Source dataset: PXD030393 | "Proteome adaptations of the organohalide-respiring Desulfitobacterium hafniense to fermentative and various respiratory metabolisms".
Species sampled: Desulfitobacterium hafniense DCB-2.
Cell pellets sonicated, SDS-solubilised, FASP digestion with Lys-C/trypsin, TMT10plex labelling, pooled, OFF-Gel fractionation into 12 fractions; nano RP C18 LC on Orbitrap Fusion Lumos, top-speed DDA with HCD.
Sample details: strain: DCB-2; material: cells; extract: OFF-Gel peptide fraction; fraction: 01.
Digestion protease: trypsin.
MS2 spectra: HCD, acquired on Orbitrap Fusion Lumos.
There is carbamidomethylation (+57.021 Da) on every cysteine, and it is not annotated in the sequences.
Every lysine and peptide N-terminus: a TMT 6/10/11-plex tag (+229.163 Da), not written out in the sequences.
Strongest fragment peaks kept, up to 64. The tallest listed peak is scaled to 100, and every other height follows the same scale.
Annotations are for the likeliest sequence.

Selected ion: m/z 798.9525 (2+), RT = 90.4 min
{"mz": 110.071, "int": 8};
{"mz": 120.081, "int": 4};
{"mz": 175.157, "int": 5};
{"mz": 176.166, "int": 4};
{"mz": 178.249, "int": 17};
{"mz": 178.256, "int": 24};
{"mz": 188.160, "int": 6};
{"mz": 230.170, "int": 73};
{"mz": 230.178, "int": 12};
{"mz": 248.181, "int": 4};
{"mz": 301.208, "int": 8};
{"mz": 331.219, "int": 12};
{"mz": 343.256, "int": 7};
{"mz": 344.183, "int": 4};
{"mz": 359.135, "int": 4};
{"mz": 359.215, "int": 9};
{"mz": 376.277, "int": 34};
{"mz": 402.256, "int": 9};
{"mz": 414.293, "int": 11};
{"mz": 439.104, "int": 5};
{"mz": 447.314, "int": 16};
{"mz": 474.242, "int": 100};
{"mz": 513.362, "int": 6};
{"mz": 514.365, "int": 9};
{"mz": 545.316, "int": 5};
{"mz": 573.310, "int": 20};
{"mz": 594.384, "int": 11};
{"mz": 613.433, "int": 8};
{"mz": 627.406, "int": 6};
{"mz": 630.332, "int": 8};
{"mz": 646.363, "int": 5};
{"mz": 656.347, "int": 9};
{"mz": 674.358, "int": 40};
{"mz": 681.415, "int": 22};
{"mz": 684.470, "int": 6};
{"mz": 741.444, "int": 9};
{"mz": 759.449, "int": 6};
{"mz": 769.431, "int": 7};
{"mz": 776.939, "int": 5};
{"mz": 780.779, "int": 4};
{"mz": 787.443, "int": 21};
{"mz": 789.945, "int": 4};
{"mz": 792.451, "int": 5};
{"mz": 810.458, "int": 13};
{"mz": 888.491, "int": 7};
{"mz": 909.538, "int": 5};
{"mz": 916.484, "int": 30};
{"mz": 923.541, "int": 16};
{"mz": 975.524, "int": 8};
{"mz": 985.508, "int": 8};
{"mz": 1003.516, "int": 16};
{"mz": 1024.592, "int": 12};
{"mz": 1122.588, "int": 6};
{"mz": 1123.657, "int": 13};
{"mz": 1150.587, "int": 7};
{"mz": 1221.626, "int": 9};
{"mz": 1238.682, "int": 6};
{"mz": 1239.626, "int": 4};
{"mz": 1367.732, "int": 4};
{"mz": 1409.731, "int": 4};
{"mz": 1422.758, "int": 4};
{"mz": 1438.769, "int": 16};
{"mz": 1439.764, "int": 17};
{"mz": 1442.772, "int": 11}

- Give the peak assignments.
  376.277 = y1 +K, 447.314 = y2 +A, 594.384 = y3 +F, 681.415 = y4 +S, 810.458 = y5 +E, 923.541 = y6 +L, 1024.592 = y7 +T, 1123.657 = y8 +V, 1238.682 = y9 +D, 359.215 = b1 +E, 474.242 = b2 +D, 573.310 = b3 +V, 674.358 = b4 +T, 787.443 = b5 +L, 916.484 = b6 +E, 1003.516 = b7 +S, 1150.587 = b8 +F, 1221.626 = b9 +A, 792.451 = y5-18, 656.347 = b4-18, 769.431 = b5-18, 985.508 = b7-18, 331.219 = a1, 545.316 = a3, 646.363 = a4, 759.449 = a5, 888.491 = a6, 975.524 = a7, 1122.588 = a8, 789.945 = parent-18^2, 344.183 = internal TLE, 120.081 = Imm-F, 230.170 = tag ion

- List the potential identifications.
  EDVTLESFAK (confident, 99%)

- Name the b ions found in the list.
  b1, b2, b3, b4, b5, b6, b7, b8 and b9.

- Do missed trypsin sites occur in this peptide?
  Zero.

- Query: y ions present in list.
  y1, y2, y3, y4, y5, y6, y7, y8 and y9.

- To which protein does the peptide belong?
  Acetyl-CoA acetyltransferase (Dhaf_3545, B8FQA2), residues 221 to 230.